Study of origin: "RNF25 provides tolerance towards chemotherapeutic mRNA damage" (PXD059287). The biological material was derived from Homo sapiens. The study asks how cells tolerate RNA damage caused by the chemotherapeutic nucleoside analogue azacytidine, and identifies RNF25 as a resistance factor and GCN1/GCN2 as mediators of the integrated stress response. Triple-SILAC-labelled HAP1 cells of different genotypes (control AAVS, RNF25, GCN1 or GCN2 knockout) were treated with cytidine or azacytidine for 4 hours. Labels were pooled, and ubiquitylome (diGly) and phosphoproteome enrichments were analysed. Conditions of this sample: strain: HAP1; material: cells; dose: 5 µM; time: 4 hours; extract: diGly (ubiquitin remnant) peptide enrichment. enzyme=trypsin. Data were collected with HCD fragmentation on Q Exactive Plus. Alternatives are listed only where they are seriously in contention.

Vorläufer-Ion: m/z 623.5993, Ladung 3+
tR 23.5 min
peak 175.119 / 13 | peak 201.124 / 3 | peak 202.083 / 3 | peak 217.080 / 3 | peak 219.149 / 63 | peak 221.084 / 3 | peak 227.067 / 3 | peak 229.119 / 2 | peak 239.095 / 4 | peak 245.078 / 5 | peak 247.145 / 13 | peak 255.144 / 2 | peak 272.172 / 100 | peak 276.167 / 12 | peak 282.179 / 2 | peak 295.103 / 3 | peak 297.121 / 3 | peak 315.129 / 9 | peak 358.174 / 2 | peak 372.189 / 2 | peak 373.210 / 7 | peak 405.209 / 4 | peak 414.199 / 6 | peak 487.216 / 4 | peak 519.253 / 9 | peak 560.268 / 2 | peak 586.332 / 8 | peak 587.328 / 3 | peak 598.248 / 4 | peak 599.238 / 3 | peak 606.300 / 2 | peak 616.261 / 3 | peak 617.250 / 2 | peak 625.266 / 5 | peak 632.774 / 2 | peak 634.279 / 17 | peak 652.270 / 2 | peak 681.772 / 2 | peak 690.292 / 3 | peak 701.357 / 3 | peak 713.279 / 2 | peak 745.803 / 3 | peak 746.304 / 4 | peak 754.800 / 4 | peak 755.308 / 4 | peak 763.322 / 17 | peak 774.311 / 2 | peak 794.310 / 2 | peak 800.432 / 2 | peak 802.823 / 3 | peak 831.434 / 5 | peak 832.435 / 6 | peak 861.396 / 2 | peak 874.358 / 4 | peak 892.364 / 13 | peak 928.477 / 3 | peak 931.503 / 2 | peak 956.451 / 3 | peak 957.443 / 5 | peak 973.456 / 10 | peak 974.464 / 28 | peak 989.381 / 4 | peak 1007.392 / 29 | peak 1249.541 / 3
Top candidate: FVEDEK[GG]DEEDNETR 99%
Elemental formula: C75H113N21O35 | Taxon: Homo sapiens | Residues the ladder does not order: F1-V2, E3-E5
What each peak is:
y(1): 175.119
int VE-CO: 201.124
int ED-CO: 217.080
a(2): 219.149
int ED-H2O: 227.067
int VE: 229.119
int ED: 245.078
b(2): 247.145
y(2): 276.167
b(3)-H2O: 358.174
int EK[GG]: 372.189
y(3): 405.209
int DEK[GG]: 487.216
y(4): 519.253
int EDEK[GG]: 616.261
y(5)-NH3: 617.250
y(9)++: 625.266
y(5): 634.279
y(6): 763.322
y(12)-H2O++: 802.823
y(7)-H2O: 874.358
y(7): 892.364
y(8)-H2O: 989.381
y(8): 1007.392
y(9): 1249.541